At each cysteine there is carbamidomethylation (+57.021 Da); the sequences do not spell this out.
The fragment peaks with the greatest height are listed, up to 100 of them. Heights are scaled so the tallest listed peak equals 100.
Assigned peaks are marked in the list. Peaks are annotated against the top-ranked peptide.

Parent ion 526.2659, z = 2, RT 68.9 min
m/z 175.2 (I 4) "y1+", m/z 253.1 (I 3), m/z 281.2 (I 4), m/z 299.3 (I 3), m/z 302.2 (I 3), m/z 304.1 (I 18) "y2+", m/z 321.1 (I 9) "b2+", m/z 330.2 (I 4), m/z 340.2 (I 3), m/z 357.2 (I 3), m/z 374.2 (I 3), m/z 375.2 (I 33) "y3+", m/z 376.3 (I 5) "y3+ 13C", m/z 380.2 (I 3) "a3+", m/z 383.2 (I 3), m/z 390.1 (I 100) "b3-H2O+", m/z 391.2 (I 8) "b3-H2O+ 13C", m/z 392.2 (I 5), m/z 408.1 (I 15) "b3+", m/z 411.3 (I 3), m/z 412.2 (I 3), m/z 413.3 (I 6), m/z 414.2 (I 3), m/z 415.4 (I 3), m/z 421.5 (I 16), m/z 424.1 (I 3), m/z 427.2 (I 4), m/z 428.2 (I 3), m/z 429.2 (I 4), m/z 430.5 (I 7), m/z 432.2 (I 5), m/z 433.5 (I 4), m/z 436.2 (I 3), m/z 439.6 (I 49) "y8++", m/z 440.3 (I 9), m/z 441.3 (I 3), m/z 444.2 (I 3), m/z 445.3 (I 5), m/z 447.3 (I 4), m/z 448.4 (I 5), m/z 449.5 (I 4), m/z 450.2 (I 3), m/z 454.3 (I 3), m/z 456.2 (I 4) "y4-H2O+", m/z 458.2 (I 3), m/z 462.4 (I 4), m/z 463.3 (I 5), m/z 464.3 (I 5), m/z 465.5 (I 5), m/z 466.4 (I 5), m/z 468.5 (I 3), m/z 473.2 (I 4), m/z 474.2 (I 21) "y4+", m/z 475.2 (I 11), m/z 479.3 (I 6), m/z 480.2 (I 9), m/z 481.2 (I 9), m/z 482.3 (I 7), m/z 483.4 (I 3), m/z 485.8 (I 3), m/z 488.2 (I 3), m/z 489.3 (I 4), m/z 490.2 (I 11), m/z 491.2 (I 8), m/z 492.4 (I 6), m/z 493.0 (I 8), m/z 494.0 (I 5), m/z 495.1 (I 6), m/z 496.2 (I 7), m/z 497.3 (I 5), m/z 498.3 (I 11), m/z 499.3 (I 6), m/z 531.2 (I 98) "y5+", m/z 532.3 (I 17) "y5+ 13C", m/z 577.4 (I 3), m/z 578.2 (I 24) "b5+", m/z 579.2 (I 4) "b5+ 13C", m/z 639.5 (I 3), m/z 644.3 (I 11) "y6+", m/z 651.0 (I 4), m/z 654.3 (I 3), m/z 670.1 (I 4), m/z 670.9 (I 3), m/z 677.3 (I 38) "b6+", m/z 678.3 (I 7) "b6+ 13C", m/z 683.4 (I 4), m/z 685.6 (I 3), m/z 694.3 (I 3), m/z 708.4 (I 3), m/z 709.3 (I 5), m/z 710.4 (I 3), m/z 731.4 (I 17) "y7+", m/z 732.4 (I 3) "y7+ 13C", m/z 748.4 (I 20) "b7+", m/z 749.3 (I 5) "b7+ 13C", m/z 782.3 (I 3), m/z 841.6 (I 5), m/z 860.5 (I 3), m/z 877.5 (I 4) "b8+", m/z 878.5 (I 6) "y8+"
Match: (+42.01)-MFSLGVAER (high)
Precursor mass error: +0.4 ppm
Matched intensity: 59%
Backbone bonds with an ion: 8 of 8
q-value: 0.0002
Protein's organism: Trypanosoma cruzi
Observed mass: 1050.517 Da
Residues the ladder does not order: none

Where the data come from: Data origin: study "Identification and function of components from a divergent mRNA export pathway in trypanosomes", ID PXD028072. This one is from Trypanosoma cruzi Dm28c. Sample conditions: strain: Dm28c; genotype: wild type. Digest: trypsin. The experiment used LTQ Orbitrap XL ETD as its mass spectrometer. Fragment m/z values are accurate only to about 0.5.